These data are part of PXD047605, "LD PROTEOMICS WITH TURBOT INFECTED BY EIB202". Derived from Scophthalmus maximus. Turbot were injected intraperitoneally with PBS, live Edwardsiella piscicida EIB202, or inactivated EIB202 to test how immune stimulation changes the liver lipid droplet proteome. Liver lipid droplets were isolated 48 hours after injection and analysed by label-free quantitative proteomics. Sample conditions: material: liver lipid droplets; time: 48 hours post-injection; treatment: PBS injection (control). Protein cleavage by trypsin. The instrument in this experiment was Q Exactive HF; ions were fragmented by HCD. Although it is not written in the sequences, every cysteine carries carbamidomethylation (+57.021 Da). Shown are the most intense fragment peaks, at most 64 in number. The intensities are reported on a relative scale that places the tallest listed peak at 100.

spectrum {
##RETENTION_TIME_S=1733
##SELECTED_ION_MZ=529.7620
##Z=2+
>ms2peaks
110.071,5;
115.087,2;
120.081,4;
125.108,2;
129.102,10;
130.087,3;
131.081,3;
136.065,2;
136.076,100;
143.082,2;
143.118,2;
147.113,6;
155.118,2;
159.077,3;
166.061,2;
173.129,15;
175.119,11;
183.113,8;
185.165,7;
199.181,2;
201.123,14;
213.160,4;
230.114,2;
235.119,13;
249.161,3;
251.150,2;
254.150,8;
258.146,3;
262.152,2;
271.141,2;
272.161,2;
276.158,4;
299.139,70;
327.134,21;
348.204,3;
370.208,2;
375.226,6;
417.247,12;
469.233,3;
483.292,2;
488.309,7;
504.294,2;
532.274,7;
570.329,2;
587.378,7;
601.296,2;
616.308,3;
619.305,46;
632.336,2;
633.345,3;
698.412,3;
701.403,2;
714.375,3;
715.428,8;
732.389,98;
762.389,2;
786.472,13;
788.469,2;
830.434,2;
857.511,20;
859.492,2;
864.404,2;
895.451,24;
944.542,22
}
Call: YYLSDLER [confident]
Modified residues: none | Monoisotopic mass: 1057.5080 Da | Intensity explained: 60% | Cleavages seen: 6 of 7 | Residues whose order the peaks leave open: L6-E7
Fragment matches: 136.076: imm Y; 175.119: y1; 299.139: a2; 327.134: b2; 417.247: y3; 532.274: y4; 601.296: y5-H2O; 619.305: y5; 714.375: y6-H2O; 732.389: y6; 895.451: y7
Apparently also in the isolation window: LSAAQVLVEK, charge 2, m/z 529.32; its peaks: 147.113: y1; 201.123: b2; 272.161: b3; 276.158: y2; 375.226: y3; 488.309: y4; 587.378: y5; 786.472: y7; 857.511: y8; 944.542: y9